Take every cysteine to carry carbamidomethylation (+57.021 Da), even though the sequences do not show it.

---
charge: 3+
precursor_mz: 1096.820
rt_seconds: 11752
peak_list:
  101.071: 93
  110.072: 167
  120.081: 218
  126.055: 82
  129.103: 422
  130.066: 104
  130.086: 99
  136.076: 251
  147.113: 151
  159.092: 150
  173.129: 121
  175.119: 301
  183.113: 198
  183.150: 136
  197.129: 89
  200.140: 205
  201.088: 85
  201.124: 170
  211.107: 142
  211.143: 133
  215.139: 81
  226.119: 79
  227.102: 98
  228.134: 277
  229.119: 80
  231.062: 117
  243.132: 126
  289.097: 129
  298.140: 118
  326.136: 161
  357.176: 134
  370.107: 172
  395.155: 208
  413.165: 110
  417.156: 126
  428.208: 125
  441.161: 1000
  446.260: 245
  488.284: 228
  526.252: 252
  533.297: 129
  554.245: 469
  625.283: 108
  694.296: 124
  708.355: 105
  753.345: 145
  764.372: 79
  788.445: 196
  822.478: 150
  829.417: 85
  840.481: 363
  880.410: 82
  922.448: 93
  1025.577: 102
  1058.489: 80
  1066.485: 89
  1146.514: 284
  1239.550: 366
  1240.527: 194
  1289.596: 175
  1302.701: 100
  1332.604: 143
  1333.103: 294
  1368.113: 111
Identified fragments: y1 at 175.119 | y4 at 488.284 | y7 at 880.410 | y9 at 1146.514 | y11^2 at 708.355 | y13^2 at 829.417 | y15^2 at 922.448 | y17^2 at 1066.485 | y19^2 at 1239.550 | y21^2 at 1332.604 | y22^2 at 1368.113 | b2 at 211.107 | b3 at 326.136 | b4 at 441.161 | b5 at 554.245 | b6 at 625.283 | y12-NH3^2 at 764.372 | b7-H2O at 694.296 | a2 at 183.113 | a3 at 298.140 | a4 at 413.165 | a5 at 526.252 | int EA at 201.088 | int DL-CO at 201.124 | int EL-CO at 215.139 | int DL at 229.119 | int DD at 231.062 | int EL at 243.132 | int CQ at 289.097 | imm(Q) at 101.071 | imm(H) at 110.072 | imm(Y) at 136.076 | imm(W) at 159.092 | y21^2 13C at 1333.103
First choice: (-17.03)-QVDDLASVWCQCGELELRHENYDEALR
Assignment confidence: 0.90
PTMs: cyclisation to pyroglutamate on the N-terminus
Formula: C139H210N40O49S2
Backbone bonds with an ion: 14 of 26
Protein's organism: Homo sapiens
Measured neutral mass: 3287.438 Da
Order taken from the database: Q1-V2, S7-V8, W9-C10, Q11-C12, G13-E14, L15-E16, L17-R18, H19-E20, N21-D23, E24-L26

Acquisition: The sample under study is from Homo sapiens. Experimental condition: material: peripheral blood mononuclear cells; treatment: untreated control; extract: nuclear proteins; method: Q Exactive LC-MS/MS. Proteolysis was carried out with trypsin. Fragmented using HCD.